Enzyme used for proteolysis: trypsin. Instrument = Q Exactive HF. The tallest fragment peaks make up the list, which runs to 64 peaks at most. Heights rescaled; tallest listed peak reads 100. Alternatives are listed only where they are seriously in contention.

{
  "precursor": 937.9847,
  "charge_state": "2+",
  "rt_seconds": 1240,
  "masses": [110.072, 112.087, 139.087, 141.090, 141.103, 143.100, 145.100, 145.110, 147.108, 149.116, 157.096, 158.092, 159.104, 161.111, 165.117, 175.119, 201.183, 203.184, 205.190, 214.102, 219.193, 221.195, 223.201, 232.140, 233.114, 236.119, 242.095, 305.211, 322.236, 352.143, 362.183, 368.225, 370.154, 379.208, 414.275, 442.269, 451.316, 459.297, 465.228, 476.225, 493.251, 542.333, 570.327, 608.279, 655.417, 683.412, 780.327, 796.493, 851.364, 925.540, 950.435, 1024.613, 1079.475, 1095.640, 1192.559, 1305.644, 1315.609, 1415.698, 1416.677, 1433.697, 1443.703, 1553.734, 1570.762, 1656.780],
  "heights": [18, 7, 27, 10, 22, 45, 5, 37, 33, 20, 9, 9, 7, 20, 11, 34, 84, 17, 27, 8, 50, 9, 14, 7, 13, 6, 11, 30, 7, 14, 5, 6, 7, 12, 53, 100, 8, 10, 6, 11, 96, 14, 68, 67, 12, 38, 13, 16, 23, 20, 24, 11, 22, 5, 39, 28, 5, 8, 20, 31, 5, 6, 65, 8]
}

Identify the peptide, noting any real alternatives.
[+304.2054]-HQIIEVAGDDNFGR
Certainty: 0.99
Other candidates: none in contention

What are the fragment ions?
imm. H: 110.072
imm. R-17: 112.087
y1-17: 158.092
y1: 175.119
y2: 232.140
intact tag: 305.211
y3-17: 362.183
y3: 379.208
a1: 414.275
b1: 442.269
y4-17: 476.225
y4: 493.251
a2: 542.333
b2: 570.327
y5: 608.279
a3: 655.417
b3: 683.412
y7: 780.327
b4: 796.493
y8: 851.364
b5: 925.540
y9: 950.435
b6: 1024.613
y10: 1079.475
b7: 1095.640
y11: 1192.559
y12: 1305.644
y13-18: 1415.698
y13-17: 1416.677
y13: 1433.697

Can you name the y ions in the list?
y1, y2, y3, y4, y5, y7, y8, y9, y10, y11, y12 and y13.